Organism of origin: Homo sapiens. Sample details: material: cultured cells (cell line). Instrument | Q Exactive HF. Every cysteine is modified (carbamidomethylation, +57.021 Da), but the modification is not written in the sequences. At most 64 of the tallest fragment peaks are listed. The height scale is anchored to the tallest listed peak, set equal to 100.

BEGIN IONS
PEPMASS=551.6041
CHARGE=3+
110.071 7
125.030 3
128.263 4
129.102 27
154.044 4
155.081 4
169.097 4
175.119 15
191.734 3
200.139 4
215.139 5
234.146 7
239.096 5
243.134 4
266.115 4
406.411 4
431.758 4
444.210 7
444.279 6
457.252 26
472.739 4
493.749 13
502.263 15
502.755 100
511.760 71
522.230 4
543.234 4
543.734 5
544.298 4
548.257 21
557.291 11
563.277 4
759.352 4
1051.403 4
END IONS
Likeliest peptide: no confident match
Observed mass: 1651.790 Da